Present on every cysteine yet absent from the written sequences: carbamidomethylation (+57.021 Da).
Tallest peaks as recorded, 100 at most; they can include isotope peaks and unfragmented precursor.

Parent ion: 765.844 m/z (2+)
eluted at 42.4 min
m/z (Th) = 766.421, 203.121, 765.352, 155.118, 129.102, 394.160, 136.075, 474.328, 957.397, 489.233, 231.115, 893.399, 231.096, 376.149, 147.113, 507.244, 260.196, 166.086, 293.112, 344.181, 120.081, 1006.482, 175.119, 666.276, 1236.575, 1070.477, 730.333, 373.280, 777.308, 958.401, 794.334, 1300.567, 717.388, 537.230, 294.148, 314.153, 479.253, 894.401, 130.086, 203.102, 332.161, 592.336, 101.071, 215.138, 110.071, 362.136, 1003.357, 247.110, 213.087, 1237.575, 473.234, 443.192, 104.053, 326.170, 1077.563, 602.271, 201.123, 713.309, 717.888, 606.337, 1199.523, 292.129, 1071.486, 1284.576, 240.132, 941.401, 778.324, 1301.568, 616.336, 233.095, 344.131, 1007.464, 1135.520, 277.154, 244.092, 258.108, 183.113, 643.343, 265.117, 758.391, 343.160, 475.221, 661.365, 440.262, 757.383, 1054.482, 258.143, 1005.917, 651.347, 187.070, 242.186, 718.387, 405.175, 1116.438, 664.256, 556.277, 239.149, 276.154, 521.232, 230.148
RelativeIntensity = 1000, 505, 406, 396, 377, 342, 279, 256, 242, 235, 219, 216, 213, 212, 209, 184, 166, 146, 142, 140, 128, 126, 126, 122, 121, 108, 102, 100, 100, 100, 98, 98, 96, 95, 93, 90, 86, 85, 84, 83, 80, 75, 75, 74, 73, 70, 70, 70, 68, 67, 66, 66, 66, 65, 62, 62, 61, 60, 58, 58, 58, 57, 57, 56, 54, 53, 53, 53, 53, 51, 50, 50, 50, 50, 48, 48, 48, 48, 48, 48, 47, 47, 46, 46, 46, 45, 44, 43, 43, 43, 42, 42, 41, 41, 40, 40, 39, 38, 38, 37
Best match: VMTELYQENEM[Oxidation]K (prob. 99%)
Modifications: oxidation on M11 | Theoretical neutral mass: 1529.6742 Da | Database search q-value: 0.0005 | Observed mass: 1529.673 Da | Stretches of unproven order: V1-M2, N9-E10
Fragment ions: 101.071 imm Q, 104.053 imm M, 129.102 y1-H2O, 130.086 y1-NH3, 136.075 imm Y, 147.113 y1, 203.121 a2, 230.148 y2-CH4SO, 231.115 b2, 294.148 y2, 314.153 b3-H2O, 326.170 int TEL-H2O, 332.161 b3, 344.181 int TEL, 362.136 int MTE, 405.175 y3-H2O, 443.192 b4-H2O, 473.234 y4-CH4SO, 475.221 int MTEL, 507.244 int TELY, 537.230 y4, 556.277 b5-H2O, 666.276 y5, 730.333 y6-CH4SO, 777.308 y6-NH3, 794.334 y6, 893.399 y7-CH4SO, 894.401 y7-CH4SO+i, 957.397 y7, 958.401 y7+i, 1006.482 y8-CH4SO, 1070.477 y8, 1071.486 y8+i, 1135.520 y9-CH4SO, 1199.523 y9, 1236.575 y10-CH4SO, 1237.575 y10-CH4SO+i, 1300.567 y10, 1301.568 y10+i

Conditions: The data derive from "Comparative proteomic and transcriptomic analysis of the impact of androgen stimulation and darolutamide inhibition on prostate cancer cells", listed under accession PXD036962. Taxonomy: Homo sapiens. Sample details: strain: VCaP; material: prostate cancer cell line. For digestion, trypsin was used. The instrument in this experiment was Q Exactive Plus; ions were fragmented by HCD.